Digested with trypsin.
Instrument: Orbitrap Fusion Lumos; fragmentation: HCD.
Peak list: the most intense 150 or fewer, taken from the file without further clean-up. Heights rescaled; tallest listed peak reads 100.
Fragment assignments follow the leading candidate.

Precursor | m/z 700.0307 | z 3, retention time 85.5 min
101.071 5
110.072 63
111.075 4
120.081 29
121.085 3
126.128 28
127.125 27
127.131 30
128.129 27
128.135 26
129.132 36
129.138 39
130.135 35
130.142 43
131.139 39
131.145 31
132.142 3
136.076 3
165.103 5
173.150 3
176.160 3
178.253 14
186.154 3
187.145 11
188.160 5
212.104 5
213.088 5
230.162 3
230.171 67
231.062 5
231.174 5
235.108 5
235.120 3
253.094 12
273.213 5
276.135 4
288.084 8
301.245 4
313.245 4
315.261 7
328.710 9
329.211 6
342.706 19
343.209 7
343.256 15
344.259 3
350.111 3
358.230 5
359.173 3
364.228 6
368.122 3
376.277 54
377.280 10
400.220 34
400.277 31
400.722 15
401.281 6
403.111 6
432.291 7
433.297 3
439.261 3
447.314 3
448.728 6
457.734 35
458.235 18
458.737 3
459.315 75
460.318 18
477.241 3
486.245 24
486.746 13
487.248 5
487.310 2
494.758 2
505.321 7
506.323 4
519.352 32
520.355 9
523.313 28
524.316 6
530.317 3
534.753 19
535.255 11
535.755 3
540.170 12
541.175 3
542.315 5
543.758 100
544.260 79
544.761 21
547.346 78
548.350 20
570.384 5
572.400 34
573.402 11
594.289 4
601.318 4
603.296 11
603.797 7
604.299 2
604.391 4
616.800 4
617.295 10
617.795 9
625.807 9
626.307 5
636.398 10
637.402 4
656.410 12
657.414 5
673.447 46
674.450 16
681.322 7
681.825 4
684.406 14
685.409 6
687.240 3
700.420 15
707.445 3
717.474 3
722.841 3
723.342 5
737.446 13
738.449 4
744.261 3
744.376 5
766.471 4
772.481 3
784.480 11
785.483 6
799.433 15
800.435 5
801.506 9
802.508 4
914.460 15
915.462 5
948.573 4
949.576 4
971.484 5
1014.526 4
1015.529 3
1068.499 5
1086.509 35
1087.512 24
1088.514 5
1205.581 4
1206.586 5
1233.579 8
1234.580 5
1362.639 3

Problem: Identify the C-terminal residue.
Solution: K = lysine.

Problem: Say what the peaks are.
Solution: 376.277 y1 +K(tmt) | 523.313 y2 +M(ox) | 636.398 y3 +I | 737.446 y4 +T | 343.256 b1 +(tmt)-L | 400.277 b2 +G | 547.346 b3 +F | 684.406 b4 +H | 342.706 b4(2+) | 799.433 b5 +D | 400.220 b5(2+) | 914.460 b6 +D | 457.734 b6(2+) | 971.484 b7 +G | 486.245 b7(2+) | 1086.509 b8 +D | 543.758 b8(2+) | 1233.579 b9 +F | 617.295 b9(2+) | 681.322 b10(2+) +Q | 459.315 y2-CH4SO | 572.400 y3-CH4SO | 673.447 y4-CH4SO | 801.506 y5-CH4SO | 948.573 y6-CH4SO | 448.728 b6-H2O(2+) | 477.241 b7-H2O(2+) | 1068.499 b8-H2O | 534.753 b8-H2O(2+) | 722.841 b11-H2O(2+) | 315.261 a1 | 519.352 a3 | 656.410 a4 | 1205.581 a9 | 231.062 int DD | 253.094 int HD | 276.135 int FQ | 288.084 int DDG | 368.122 int HDD | 403.111 int DDGD | 101.071 imm. Q | 110.072 imm. H | 120.081 imm. F | 230.171 tag ion | 126.128 reporter ion | 127.125 reporter ion | 127.131 reporter ion | 128.129 reporter ion | 128.135 reporter ion | 129.132 reporter ion | 129.138 reporter ion | 130.135 reporter ion | 130.142 reporter ion | 131.139 reporter ion | 131.145 reporter ion | 111.075 imm. H iso1 | 121.085 imm. F iso1 | 132.142 reporter ion iso1 | 231.174 tag ion iso1 | 343.209 b4(2+) iso1 | 344.259 b1 iso1 | 377.280 y1 iso1 | 400.722 b5(2+) iso1 | 401.281 b2 iso1 | 458.235 b6(2+) iso1 | 458.737 b6(2+) iso2 | 460.318 y2-CH4SO iso1 | 486.746 b7(2+) iso1 | 487.248 b7(2+) iso2 | 520.355 a3 iso1 | 524.316 y2 iso1 | 535.255 b8-H2O(2+) iso1 | 535.755 b8-H2O(2+) iso2 | 544.260 b8(2+) iso1 | 544.761 b8(2+) iso2 | 548.350 b3 iso1 | 573.402 y3-CH4SO iso1 | 617.795 b9(2+) iso1 | 637.402 y3 iso1 | 657.414 a4 iso1 | 674.450 y4-CH4SO iso1 | 681.825 b10(2+) iso1 | 685.409 b4 iso1 | 723.342 b11-H2O(2+) iso1 | 738.449 y4 iso1 | 800.435 b5 iso1 | 802.508 y5-CH4SO iso1 | 915.462 b6 iso1 | 949.576 y6-CH4SO iso1 | 1087.512 b8 iso1 | 1088.514 b8 iso2 | 1206.586 a9 iso1 | 1234.580 b9 iso1

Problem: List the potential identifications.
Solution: (tmt)-LGFHDDGDFQTIM(ox)K(tmt)
Probability: 0.99
Further peaks fit a co-eluting peptide: (tmt)-VLQHTSLDEELVEK(tmt), charge 3, m/z 700.07; its peaks: 505.321 y2 | 570.384 b3 | 604.391 y3 | 707.445 b4 | 717.474 y4